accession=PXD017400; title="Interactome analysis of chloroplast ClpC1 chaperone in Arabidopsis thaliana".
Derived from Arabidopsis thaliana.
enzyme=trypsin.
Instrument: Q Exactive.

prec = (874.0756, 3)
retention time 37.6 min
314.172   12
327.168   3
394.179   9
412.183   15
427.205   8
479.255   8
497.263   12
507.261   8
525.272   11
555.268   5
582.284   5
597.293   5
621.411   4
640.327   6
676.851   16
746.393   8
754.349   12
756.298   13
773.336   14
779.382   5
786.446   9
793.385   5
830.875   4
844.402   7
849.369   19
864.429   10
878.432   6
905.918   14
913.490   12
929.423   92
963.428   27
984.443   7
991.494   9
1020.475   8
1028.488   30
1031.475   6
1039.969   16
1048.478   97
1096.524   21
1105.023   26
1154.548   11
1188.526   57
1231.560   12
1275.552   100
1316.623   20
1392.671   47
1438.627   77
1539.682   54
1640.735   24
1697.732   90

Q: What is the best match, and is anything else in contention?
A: GEGPAIGIDLGTTYSC(cam)VGVW(diox)QHDR
Probability: 90%

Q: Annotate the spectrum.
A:
394.179	b5-H2O
412.183	b5
427.205	y3
507.261	b6-H2O
525.272	b6
555.268	y4
582.284	b7
756.298	y5-NH3
773.336	y5
849.369	y14(2+)
905.918	y15(2+)
929.423	y7
963.428	y16(2+)
1028.488	y8
1039.969	y18-NH3(2+)
1048.478	y18(2+)
1096.524	y19-NH3(2+)
1105.023	y19(2+)
1188.526	y9
1275.552	y10
1438.627	y11
1539.682	y12
1640.735	y13
1697.732	y14

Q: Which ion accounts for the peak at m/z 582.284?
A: That's b7 at m/z 582.284, in other words the first 7 residues (GEGPAIG), charge 1+.

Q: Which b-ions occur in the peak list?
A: b5, b6 and b7.

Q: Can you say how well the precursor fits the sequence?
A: Calculated m/z 874.0747 implies an error of +1.0 ppm.